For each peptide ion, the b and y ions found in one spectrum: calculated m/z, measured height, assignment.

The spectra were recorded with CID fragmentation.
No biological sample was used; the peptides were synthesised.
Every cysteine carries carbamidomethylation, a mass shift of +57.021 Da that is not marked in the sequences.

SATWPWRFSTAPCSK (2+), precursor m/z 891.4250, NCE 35
260.124 1 b3
394.175 4 y3
443.222 1 b7^2+
446.203 1 b4
449.210 1 y8^2+
491.228 47 y4
516.756 50 b8^2+
527.261 2 y9^2+
543.256 2 b5
560.272 2 b9^2+
562.265 9 y5
620.301 4 y10^2+
663.313 7 y6
668.827 24 y11^2+
729.336 3 b6
750.345 8 y7
761.867 31 y12^2+
774.856 3 b13^2+
812.390 15 y13^2+
818.372 6 b14^2+
885.437 2 b7
897.413 1 y8
1032.505 100 b8
1053.515 5 y9
1119.537 7 b9
1220.585 13 b10
1239.594 3 y10
1291.622 81 b11
1336.647 35 y11
1388.675 2 b12
1522.726 4 y12
1548.705 4 b13
1623.774 1 y13
1635.737 3 b14

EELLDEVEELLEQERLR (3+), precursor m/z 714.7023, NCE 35
259.092 1 b2
287.177 1 y4^2+
288.203 1 y2
351.206 1 y5^2+
372.177 1 b3
415.728 1 y6^2+
444.304 1 y3
472.270 2 y7^2+
485.261 1 b4
528.812 1 y8^2+
573.347 1 y4
593.333 3 y9^2+
600.288 1 b5
657.854 12 y10^2+
701.405 1 y5
707.388 10 y11^2+
729.330 1 b6
771.910 21 y12^2+
828.399 1 b7
829.423 100 y13^2+
830.448 19 y6
885.965 30 y14^2+
942.507 12 y15^2+
943.532 3 y7
957.441 1 b8
984.494 1 b16^2+
1007.029 1 y16^2+
1056.616 1 y8
1086.484 1 b9
1185.659 1 y9
1199.568 1 b10
1312.652 1 b11
1314.701 1 y10
1413.770 1 y11
1542.812 1 y12
1698.796 1 b14

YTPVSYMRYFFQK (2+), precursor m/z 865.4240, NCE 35
265.118 1 b2
275.171 1 y2
362.171 1 b3
422.240 5 y3
444.740 1 y6^2+
461.239 1 b4
499.742 1 b8^2+
510.260 1 y7^2+
548.271 1 b5
569.308 3 y4
581.273 1 b9^2+
591.792 1 y8^2+
635.308 6 y9^2+
654.808 1 b10^2+
684.842 1 y10^2+
711.335 1 b6
728.342 2 b11^2+
732.372 4 y5
733.368 100 y11^2+
783.892 9 y12^2+
792.371 2 b12^2+
842.375 2 b7
888.473 5 y6
998.476 4 b8
1019.513 7 y7
1161.540 4 b9
1182.576 8 y8
1269.609 16 y9
1308.608 10 b10
1368.677 2 y10
1455.677 9 b11
1465.730 11 y11
1566.777 1 y12
1583.735 6 b12